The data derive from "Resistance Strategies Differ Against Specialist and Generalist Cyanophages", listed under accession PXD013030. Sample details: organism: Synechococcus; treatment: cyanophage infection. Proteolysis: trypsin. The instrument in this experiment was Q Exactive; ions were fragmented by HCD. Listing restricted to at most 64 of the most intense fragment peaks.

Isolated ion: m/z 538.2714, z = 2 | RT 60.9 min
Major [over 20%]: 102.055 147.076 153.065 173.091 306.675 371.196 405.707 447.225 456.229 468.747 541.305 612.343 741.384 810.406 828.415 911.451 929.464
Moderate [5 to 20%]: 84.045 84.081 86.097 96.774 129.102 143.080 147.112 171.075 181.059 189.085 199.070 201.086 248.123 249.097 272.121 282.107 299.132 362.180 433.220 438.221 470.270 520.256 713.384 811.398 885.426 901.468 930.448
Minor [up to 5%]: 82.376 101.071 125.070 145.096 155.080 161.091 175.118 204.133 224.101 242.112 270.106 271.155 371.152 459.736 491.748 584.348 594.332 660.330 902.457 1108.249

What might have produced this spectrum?
RLAEAAESTAG
Conf.: 0.99

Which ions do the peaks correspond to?
b6 612.34, b7 741.38, b7 2+ 371.20, imm E 102.06, y2 147.08, b9-H2O 911.45, b5 541.31, b6 2+ 306.68, b8-H2O 810.41, b9 929.46, b8-H2O 2+ 405.71, b8 828.42, b9-H2O 2+ 456.23, internal TA 173.09, internal ST-H2O 171.08, a9 901.47, internal AE 201.09, b4 470.27, imm L/I 86.10, internal AA 143.08, y3 248.12, imm E-H2O 84.05, internal ST 189.09, internal AEA 272.12, b5 2+ 271.16, b6-H2O 594.33, internal TA-CO 145.10, a6 584.35, internal ST-CO 161.09, internal TA-H2O 155.08, b10-H2O 2+ 491.75

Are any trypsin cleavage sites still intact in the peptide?
1 in total, after R1.

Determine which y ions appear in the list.
y2 and y3.